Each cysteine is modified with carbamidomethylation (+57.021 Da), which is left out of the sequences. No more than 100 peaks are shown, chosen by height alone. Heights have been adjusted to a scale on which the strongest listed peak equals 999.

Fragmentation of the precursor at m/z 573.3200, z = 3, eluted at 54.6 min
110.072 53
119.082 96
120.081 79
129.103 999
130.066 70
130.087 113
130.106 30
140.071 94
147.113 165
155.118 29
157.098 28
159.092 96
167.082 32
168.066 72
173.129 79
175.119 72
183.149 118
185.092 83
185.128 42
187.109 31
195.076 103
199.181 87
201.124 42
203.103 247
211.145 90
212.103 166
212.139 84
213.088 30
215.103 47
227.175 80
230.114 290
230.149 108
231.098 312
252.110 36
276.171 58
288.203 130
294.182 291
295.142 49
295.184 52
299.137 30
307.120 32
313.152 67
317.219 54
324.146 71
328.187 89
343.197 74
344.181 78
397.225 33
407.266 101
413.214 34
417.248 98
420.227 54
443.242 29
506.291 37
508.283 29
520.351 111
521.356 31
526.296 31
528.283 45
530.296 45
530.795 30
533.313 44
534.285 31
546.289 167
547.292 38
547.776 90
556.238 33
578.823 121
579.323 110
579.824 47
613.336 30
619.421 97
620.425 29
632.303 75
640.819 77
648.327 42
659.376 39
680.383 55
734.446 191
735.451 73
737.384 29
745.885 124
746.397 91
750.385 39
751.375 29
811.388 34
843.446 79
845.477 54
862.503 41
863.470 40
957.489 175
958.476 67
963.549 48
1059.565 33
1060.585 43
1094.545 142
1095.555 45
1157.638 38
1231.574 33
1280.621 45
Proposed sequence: TQILSPNTQDVLIFK at M+1
How sure: moderate, 65%
Competing matches: TQILSPN(deam)TQDVLIFK [very weak, 25%]; other [very weak, 10%]
Source protein: N-acetylgalactosamine kinase (GALK2, Q01415) | Taxon: Homo sapiens | Observed mass: 1716.938 Da (M+1 peak)
Fragment annotation for the first candidate: 120.081 imm F; 129.103 y1-H2O; 130.087 y1-NH3; 130.106 y1-H2O M+1; 147.113 y1; 212.103 b2-H2O; 213.088 b2-NH3; 230.114 b2; 276.171 y2-H2O; 294.182 y2; 295.142 int(PNT-H2O); 295.184 y2 M+1; 299.137 int(SPN); 313.152 int(PNT); 328.187 int(DVL); 343.197 b3; 407.266 y3; 520.351 y4; 521.356 y4 M+1; 530.296 y9-H2O²⁺; 530.795 y9-H2O²⁺ M+1; 556.238 int(PNTQD); 578.823 y10-H2O²⁺; 579.323 y10-H2O²⁺ M+1; 579.824 y10-H2O²⁺ M+2; 619.421 y5; 620.425 y5 M+1; 734.446 y6; 735.451 y6 M+1; 737.384 b7-NH3; 845.477 y7-NH3; 862.503 y7; 963.549 y8

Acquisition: Organism of origin: Homo sapiens. The sample was digested using trypsin. Ion dissociation was performed by HCD.